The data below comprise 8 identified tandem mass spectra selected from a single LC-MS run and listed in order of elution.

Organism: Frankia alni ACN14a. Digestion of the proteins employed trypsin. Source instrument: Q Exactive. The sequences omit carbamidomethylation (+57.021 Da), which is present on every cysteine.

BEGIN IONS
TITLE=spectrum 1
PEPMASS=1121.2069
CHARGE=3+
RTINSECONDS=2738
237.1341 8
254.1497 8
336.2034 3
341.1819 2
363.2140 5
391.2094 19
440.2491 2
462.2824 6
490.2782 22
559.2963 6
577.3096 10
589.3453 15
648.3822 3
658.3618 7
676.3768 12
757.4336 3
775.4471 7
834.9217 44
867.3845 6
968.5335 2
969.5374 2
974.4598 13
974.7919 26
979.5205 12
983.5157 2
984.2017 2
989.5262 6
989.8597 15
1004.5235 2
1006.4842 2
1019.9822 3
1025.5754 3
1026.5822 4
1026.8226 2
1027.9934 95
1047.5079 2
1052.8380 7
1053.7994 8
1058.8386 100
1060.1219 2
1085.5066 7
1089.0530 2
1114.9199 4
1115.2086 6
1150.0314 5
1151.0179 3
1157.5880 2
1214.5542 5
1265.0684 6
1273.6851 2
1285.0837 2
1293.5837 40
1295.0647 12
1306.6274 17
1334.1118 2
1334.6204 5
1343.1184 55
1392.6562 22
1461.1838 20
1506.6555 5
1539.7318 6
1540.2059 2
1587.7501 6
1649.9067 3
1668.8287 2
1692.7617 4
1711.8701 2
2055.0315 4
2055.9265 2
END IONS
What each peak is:
| m/z | ion |
|---|---|
| 1058.8386 | y30+++ |
| 1027.9934 | y19++ |
| 1343.1184 | y25++ |
| 834.9217 | y15++ |
| 1293.5837 | y24++ |
| 490.2782 | int PGVHV |
| 1392.6562 | y26++ |
| 1461.1838 | y27++ |
| 391.2094 | int ARY |
| 1306.6274 | b13+ |
| 589.3453 | int PGVHVV |
| 974.4598 | b20++ |
| 676.3768 | b7+ |
| 979.5205 | y9+ |
| 577.3096 | b6+ |
| 237.1341 | int VH |
| 254.1497 | int VPG |
| 1085.5066 | y20++ |
| 775.4471 | b8+ |
| 658.3618 | b7-H2O+ |
| 559.2963 | b6-H2O+ |
| 1265.0684 | y23++ |
| 1587.7501 | y30++ |
| 1150.0314 | y21++ |
| 1334.6204 | y25-H2O++ isotope |
| 1214.5542 | y22++ |
| 1692.7617 | b17+ |
| 336.2034 | int VHV |
| 757.4336 | b8-H2O+ |
| 648.3822 | a7+ |
| 1334.1118 | y25-H2O++ |
| 1668.8287 | y15+ |
| 341.1819 | b4+ |
| 440.2491 | b5+ |
| 1285.0837 | y24-NH3++ |
Proposed sequence: SVPGVHVVGTEEDPSSDSPARYDLVMSATTTR at M+1
Estimated confidence: very likely
Other candidates: -
Cleavages seen: 14 of 31; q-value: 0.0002

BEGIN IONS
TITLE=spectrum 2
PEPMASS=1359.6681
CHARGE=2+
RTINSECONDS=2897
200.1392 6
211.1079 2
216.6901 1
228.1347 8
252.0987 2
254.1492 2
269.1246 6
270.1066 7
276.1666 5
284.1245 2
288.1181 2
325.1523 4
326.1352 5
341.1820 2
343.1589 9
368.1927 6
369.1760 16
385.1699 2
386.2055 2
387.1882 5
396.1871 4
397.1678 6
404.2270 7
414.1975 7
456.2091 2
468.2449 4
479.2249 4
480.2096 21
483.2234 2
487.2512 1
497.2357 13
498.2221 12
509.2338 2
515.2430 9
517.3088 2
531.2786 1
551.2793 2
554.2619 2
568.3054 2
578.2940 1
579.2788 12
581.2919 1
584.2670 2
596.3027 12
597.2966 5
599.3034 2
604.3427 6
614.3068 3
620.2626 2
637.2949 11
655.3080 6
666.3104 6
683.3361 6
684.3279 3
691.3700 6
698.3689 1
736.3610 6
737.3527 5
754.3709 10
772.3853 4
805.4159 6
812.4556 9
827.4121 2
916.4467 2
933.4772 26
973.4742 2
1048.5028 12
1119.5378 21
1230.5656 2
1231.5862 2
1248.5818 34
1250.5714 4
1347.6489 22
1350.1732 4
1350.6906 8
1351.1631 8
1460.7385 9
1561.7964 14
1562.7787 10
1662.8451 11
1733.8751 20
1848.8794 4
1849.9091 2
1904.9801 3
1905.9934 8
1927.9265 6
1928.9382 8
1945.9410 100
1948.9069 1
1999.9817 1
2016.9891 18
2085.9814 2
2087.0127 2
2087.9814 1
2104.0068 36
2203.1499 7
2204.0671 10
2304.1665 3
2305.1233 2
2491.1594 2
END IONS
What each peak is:
| m/z | ion |
|---|---|
| 1945.9410 | y18+ |
| 2104.0068 | y20+ |
| 1248.5818 | y11+ |
| 933.4772 | y8+ |
| 1347.6489 | y12+ |
| 1119.5378 | y10+ |
| 1733.8751 | y16+ |
| 2016.9891 | y19+ |
| 1561.7964 | y14+ |
| 497.2357 | b5-H2O+ |
| 498.2221 | b5-NH3+ |
| 596.3027 | b6-H2O+ |
| 1048.5028 | y9+ |
| 1662.8451 | y15+ |
| 754.3709 | b8-H2O+ |
| 1460.7385 | y13+ |
| 515.2430 | b5+ |
| 343.1589 | b3+ |
| 228.1347 | b2+ |
| 1928.9382 | y18-NH3+ |
| 414.1975 | b4+ |
| 270.1066 | int DAT-H2O |
| 404.2270 | y3+ |
| 604.3427 | y5+ |
| 397.1678 | b4-NH3+ |
| 805.4159 | y7+ |
| 683.3361 | b7-H2O+ |
| 200.1392 | a2+ |
| 1927.9265 | y18-H2O+ |
| 691.3700 | y6+ |
| 597.2966 | b6-NH3+ |
| 387.1882 | int VDAT |
| 326.1352 | b3-NH3+ |
| 276.1666 | y2+ |
| 1848.8794 | y17+ |
| 325.1523 | b3-H2O+ |
| 396.1871 | b4-H2O+ |
| 1350.1732 | precursor-H2O++ |
| 772.3853 | b8+ |
| 684.3279 | b7-NH3+ |
| 2304.1665 | y22+ |
| 614.3068 | b6+ |
| 973.4742 | y18++ |
| 288.1181 | int DAT |
| 386.2055 | a4+ |
| 2087.0127 | y20-NH3+ |
| 2085.9814 | y20-H2O+ |
| 916.4467 | y8-NH3+ |
| 517.3088 | y4+ |
| 211.1079 | b2-NH3+ |
| 385.1699 | int PDAT |
| 284.1245 | int APD |
| 599.3034 | int PDATTL |
| 1230.5656 | y11-H2O+ |
| 487.2512 | a5+ |
| 1999.9817 | y19-NH3+ |
Proposed sequence: QVDATVSAPDATTLVEADQNSSLQTR at M+1
Estimated confidence: near certain
Other candidates: -
Cleavages seen: 23 of 25; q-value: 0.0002

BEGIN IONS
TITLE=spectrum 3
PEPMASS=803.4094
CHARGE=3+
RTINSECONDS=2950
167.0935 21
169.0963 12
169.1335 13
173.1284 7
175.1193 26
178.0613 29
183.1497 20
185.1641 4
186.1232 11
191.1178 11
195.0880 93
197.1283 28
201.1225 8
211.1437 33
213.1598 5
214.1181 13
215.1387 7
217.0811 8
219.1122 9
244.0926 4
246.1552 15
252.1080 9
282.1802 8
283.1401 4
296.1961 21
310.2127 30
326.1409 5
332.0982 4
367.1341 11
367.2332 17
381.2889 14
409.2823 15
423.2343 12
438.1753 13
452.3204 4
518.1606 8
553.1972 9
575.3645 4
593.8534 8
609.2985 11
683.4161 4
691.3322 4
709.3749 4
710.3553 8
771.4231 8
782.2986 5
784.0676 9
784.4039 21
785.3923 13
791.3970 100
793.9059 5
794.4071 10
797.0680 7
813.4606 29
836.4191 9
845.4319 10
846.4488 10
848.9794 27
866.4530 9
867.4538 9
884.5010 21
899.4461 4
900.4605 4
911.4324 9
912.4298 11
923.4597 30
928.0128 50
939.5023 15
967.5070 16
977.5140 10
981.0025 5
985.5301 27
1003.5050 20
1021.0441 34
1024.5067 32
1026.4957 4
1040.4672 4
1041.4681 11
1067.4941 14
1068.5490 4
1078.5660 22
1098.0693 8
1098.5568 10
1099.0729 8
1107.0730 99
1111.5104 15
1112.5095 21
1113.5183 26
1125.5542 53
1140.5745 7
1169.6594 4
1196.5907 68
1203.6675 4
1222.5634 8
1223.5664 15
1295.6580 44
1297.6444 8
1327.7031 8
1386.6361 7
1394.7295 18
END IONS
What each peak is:
| m/z | ion |
|---|---|
| 1107.0730 | y22++ |
| 195.0880 | b2+ |
| 928.0128 | y18++ |
| 1021.0441 | y20++ |
| 813.4606 | y15++ |
| 848.9794 | y16++ |
| 985.5301 | y19++ |
| 175.1193 | y1+ |
| 1078.5660 | y21++ |
| 784.4039 | y23+++ isotope |
| 167.0935 | a2+ |
| 884.5010 | y17++ |
| 438.1753 | b5+ |
| 367.1341 | b4+ |
| 1098.5568 | y22-NH3++ |
| 784.0676 | y23+++ |
| 553.1972 | b6+ |
| 252.1080 | b3+ |
| 911.4324 | b19++ |
| 1098.0693 | y22-H2O++ |
| 593.8534 | y10++ |
| 797.0680 | precursor-H2O+++ |
| 782.2986 | b9+ |
| 244.0926 | int GDA |
| 1169.6594 | y10-NH3+ |
| 283.1401 | int AGGP |
| 683.4161 | y6+ |
Proposed sequence: GHGDADSAAGGPVESLRFPLQGLR at M+1
Estimated confidence: near certain
Other candidates: -
Cleavages seen: 13 of 23; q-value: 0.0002

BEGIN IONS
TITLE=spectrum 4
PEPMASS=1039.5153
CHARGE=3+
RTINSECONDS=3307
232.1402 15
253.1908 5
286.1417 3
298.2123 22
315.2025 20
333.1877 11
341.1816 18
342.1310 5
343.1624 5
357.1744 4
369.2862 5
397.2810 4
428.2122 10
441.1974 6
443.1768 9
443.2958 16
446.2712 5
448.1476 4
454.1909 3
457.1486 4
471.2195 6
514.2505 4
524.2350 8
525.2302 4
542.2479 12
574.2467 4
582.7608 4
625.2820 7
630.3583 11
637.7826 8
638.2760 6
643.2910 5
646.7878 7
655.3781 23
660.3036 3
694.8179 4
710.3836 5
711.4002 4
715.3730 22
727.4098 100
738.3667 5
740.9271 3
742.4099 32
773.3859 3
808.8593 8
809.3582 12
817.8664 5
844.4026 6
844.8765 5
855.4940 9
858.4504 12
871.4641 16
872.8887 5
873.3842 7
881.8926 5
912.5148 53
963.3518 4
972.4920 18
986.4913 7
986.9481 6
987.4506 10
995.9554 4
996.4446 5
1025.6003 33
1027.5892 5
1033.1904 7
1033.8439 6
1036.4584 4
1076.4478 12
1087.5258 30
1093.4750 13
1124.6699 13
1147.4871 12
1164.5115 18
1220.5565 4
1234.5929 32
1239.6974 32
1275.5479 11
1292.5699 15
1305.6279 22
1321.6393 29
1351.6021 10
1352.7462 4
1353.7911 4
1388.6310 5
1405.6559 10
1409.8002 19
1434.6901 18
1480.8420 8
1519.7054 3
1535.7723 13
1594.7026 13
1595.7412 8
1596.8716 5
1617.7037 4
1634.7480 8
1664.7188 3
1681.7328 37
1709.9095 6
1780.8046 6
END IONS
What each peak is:
| m/z | ion |
|---|---|
| 912.5148 | y9+ |
| 1025.6003 | y10+ |
| 742.4099 | y7+ |
| 1239.6974 | y12+ |
| 655.3781 | y6+ |
| 315.2025 | y3+ |
| 1409.8002 | y14+ |
| 1164.5115 | b10+ |
| 341.1816 | int PDK |
| 972.4920 | y27+++ |
| 443.2958 | y4+ |
| 1292.5699 | b11+ |
| 1093.4750 | b9+ |
| 1124.6699 | y11+ |
| 1076.4478 | b9-NH3+ |
| 1147.4871 | b10-NH3+ |
| 809.3582 | b14-NH3++ |
| 1275.5479 | b11-NH3+ |
| 987.4506 | b18-H2O++ isotope |
| 428.2122 | int SPDK |
| 1405.6559 | b12+ |
| 855.4940 | y8+ |
| 637.7826 | b11-H2O++ |
| 808.8593 | b14-H2O++ |
| 1480.8420 | y15+ |
| 1033.1904 | precursor-NH3+++ |
| 646.7878 | b11++ |
| 873.3842 | b16-NH3++ |
| 638.2760 | b11-NH3++ |
| 1709.9095 | y17+ |
| 471.2195 | int QLND |
| 986.9481 | b18-H2O++ |
| 844.8765 | b15-NH3++ |
| 1388.6310 | b12-NH3+ |
| 872.8887 | b16-H2O++ |
| 817.8664 | b14++ |
| 881.8926 | b16++ |
| 343.1624 | int LND |
| 574.2467 | b10-NH3++ |
| 1617.7037 | b14-NH3+ |
| 995.9554 | b18++ |
| 357.1744 | int DAGI |
| 582.7608 | b10++ |
| 694.8179 | b12-NH3++ |
| 457.1486 | b4-H2O+ |
| 286.1417 | int GID |
| 740.9271 | y15++ |
| 1519.7054 | b13+ |
Proposed sequence: QACDFRDSLAQLNDAGIDVLGISPDKPAK at M+2
Estimated confidence: very likely
Other candidates: -
Cleavages seen: 18 of 28; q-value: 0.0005

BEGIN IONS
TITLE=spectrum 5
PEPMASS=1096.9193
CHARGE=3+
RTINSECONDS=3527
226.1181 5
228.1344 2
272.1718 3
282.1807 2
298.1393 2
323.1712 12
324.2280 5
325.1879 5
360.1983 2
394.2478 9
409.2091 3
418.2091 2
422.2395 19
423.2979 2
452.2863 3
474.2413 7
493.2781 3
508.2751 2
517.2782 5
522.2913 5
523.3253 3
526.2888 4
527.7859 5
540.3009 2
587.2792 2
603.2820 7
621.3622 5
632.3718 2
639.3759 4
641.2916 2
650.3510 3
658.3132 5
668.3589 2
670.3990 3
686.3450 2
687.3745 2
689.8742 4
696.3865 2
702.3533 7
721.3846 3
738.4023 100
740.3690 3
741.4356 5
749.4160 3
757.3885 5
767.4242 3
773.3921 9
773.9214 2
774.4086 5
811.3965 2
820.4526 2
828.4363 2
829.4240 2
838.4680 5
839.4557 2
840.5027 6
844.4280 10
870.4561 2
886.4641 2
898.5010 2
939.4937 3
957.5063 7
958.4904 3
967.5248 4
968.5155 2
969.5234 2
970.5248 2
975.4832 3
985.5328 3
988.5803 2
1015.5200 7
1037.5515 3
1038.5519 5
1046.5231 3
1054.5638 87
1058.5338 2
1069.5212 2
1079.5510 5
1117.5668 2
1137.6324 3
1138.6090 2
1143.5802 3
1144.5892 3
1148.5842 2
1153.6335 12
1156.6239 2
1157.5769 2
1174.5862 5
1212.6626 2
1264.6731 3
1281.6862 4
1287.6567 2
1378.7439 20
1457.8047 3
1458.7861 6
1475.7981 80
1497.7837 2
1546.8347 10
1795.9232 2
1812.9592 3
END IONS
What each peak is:
| m/z | ion |
|---|---|
| 738.4023 | y14++ |
| 1054.5638 | y10+ |
| 1475.7981 | y14+ |
| 1378.7439 | y13+ |
| 422.2395 | int PPQV |
| 323.1712 | int PPQ |
| 1153.6335 | y11+ |
| 844.4280 | y8+ |
| 1546.8347 | y15+ |
| 773.3921 | y7+ |
| 474.2413 | y4+ |
| 603.2820 | y5+ |
| 702.3533 | y6+ |
| 957.5063 | y9+ |
| 1458.7861 | y14-NH3+ |
| 226.1181 | int PQ |
| 621.3622 | b6-H2O+ |
| 324.2280 | int PLI |
| 325.1879 | int PQV |
| 527.7859 | y10++ |
| 838.4680 | b9+ |
| 1038.5519 | y20++ |
| 526.2888 | b5+ |
| 639.3759 | b6+ |
| 1281.6862 | y12+ |
| 689.8742 | y13++ |
| 967.5248 | b10-H2O+ |
| 523.3253 | int PLIGAA |
| 1457.8047 | y14-H2O+ |
| 985.5328 | b10+ |
| 452.2863 | int PLIGA |
| 767.4242 | b8+ |
| 939.4937 | y9-H2O+ |
| 1264.6731 | y12-NH3+ |
| 1037.5515 | y10-NH3+ |
| 1812.9592 | b19+ |
| 1137.6324 | b12-H2O+ |
| 749.4160 | b8-H2O+ |
| 508.2751 | b5-H2O+ |
| 298.1393 | b3-H2O+ |
| 773.9214 | y15++ |
| 1795.9232 | b19-NH3+ |
| 1058.5338 | y21-NH3++ |
| 820.4526 | b9-H2O+ |
| 360.1983 | y3+ |
| 228.1344 | int LN |
| 282.1807 | int PLA |
| 1212.6626 | b13+ |
| 696.3865 | b7+ |
Proposed sequence: VSEPLIGAAFAVGLNSSQAPPQVPLAAVENGQR at M+1
Estimated confidence: very likely
Other candidates: -
Cleavages seen: 20 of 32; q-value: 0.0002

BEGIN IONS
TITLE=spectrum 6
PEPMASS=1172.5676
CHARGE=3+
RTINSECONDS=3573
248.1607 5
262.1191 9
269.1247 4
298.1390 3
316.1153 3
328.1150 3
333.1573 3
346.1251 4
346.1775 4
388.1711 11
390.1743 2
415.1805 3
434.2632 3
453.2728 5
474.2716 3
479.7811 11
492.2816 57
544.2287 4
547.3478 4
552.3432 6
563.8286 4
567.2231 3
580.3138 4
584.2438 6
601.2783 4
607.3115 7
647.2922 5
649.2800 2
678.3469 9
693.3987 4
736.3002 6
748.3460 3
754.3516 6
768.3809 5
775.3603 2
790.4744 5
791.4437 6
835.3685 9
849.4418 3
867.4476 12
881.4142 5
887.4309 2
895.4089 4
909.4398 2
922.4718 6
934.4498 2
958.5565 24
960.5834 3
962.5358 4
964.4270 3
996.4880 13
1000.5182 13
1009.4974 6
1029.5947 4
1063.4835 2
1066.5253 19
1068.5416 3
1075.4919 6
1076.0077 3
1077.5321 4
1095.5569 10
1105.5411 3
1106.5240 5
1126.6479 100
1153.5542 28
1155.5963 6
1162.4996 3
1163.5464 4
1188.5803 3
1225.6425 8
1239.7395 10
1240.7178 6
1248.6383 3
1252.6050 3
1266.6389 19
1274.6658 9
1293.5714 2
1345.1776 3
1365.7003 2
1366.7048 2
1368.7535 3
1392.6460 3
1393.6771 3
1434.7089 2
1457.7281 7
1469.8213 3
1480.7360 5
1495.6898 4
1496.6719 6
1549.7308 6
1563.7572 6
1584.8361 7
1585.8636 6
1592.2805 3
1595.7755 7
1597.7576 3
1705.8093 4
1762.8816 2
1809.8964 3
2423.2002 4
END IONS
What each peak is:
| m/z | ion |
|---|---|
| 492.2816 | y4+ |
| 1153.5542 | y11+ |
| 1066.5253 | y10+ |
| 1266.6389 | y12+ |
| 262.1191 | b2+ |
| 678.3469 | y6+ |
| 607.3115 | y5+ |
| 1457.7281 | y26++ |
| 1595.7755 | y15+ |
| 922.4718 | y8+ |
| 1009.4974 | y9+ |
| 584.2438 | b6-NH3+ |
| 1075.4919 | b19++ |
| 791.4437 | y7+ |
| 1480.7360 | y14+ |
| 248.1607 | y2+ |
| 601.2783 | b6+ |
| 1705.8093 | b15+ |
| 1495.6898 | b13+ |
| 346.1775 | int PFT |
| 895.4089 | b16-NH3++ |
| 269.1247 | int GPN |
| 748.3460 | b13++ |
| 333.1573 | b3+ |
| 1809.8964 | y17+ |
| 298.1390 | int PEA |
| 1248.6383 | y12-H2O+ |
| 474.2716 | y4-H2O+ |
| 390.1743 | b4+ |
| 1366.7048 | y13+ isotope |
| 1365.7003 | y13+ |
Proposed sequence: FNAGPNPEAYYRDPITIDDVLSGSMIADPFTK at M+1
Estimated confidence: near certain
Other candidates: -
Cleavages seen: 19 of 31; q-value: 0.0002

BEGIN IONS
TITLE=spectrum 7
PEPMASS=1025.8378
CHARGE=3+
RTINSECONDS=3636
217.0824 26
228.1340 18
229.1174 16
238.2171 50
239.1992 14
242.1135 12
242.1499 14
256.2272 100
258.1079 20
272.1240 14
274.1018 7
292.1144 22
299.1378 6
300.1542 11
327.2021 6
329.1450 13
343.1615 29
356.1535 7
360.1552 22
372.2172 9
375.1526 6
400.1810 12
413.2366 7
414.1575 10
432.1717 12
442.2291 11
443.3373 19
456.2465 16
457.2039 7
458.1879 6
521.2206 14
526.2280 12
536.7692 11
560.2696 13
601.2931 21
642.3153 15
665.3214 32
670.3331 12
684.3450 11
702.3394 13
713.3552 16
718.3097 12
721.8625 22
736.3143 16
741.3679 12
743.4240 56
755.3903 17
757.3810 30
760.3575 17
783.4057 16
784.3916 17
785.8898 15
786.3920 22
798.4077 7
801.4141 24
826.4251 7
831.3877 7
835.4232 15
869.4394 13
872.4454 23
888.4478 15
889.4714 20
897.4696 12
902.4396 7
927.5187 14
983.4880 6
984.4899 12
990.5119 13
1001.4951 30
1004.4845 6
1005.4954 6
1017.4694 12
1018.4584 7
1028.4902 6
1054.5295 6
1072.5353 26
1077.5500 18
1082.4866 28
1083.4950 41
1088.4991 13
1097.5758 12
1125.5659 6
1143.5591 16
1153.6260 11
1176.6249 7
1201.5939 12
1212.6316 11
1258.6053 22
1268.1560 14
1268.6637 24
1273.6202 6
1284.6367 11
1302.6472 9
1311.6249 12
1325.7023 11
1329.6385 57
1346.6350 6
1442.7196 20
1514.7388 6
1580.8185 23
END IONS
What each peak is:
| m/z | ion |
|---|---|
| 1329.6385 | b14+ |
| 1001.4951 | b10+ |
| 343.1615 | int AEAA |
| 1072.5353 | b11+ |
| 801.4141 | b8+ |
| 872.4454 | b9+ |
| 1258.6053 | b13+ |
| 360.1552 | int PFD |
| 292.1144 | y3+ |
| 601.2931 | b6+ |
| 1442.7196 | b15+ |
| 258.1079 | int AAD |
| 228.1340 | int AGV |
| 1143.5591 | b12+ |
| 783.4057 | b8-H2O+ |
| 736.3143 | y9+ |
| 521.2206 | y6+ |
| 272.1240 | int AEA |
| 242.1499 | b3+ |
| 702.3394 | b7+ |
| 560.2696 | int PFDTV |
| 329.1450 | int AADA |
| 984.4899 | b10-H2O+ isotope |
| 432.1717 | y5-H2O+ |
| 718.3097 | y9-H2O+ |
| 1311.6249 | b14-H2O+ |
| 300.1542 | int VAE |
| 684.3450 | b7-H2O+ |
| 413.2366 | int DLLA |
| 274.1018 | y3-H2O+ |
| 983.4880 | b10-H2O+ |
| 1125.5659 | b12-H2O+ |
| 1054.5295 | b11-H2O+ |
| 375.1526 | y4-H2O+ |
Proposed sequence: AGLPFDTVAEAADALAGVDLLADAAAGSAGTTDG at M+1
Estimated confidence: very likely
Other candidates: -
Cleavages seen: 14 of 33; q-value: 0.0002

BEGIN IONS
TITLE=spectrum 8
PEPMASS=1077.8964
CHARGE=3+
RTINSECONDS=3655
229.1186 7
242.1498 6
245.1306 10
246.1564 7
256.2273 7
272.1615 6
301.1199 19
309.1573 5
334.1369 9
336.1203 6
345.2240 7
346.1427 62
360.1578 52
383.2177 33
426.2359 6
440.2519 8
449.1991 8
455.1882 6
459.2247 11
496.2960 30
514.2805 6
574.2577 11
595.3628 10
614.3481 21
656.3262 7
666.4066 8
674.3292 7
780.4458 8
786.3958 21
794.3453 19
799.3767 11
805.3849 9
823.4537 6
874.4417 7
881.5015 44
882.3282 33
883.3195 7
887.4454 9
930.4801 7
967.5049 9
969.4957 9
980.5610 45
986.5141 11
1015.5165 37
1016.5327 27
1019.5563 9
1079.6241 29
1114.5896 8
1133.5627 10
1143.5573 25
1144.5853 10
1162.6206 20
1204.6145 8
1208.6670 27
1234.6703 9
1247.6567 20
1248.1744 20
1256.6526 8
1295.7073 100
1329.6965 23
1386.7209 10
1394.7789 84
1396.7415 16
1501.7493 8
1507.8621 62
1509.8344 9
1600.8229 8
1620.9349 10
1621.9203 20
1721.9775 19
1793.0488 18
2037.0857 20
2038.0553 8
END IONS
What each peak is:
| m/z | ion |
|---|---|
| 1295.7073 | y12+ |
| 1394.7789 | y13+ |
| 1507.8621 | y14+ |
| 346.1427 | b3+ |
| 360.1578 | int MLD |
| 980.5610 | y9+ |
| 881.5015 | y8+ |
| 383.2177 | y3+ |
| 496.2960 | y4+ |
| 1079.6241 | y10+ |
| 1208.6670 | y11+ |
| 1162.6206 | y22++ |
| 1247.6567 | y24++ |
| 2037.0857 | y19+ |
| 1721.9775 | y16+ |
| 794.3453 | b7+ |
| 1793.0488 | y17+ |
| 459.2247 | b4+ |
| 574.2577 | b5+ |
| 595.3628 | y5+ |
| 1386.7209 | y26++ |
| 1620.9349 | y15+ |
| 245.1306 | int ML |
| 449.1991 | int LDYG |
| 666.4066 | y6+ |
| 780.4458 | y7+ |
| 246.1564 | y2+ |
| 229.1186 | int LD |
| 272.1615 | int GIT |
| 336.1203 | int DYG |
Proposed sequence: DVMLDYGITSVEDATLLVSEVVTNAVLHAR at M+1
Estimated confidence: near certain
Other candidates: -
Cleavages seen: 23 of 29; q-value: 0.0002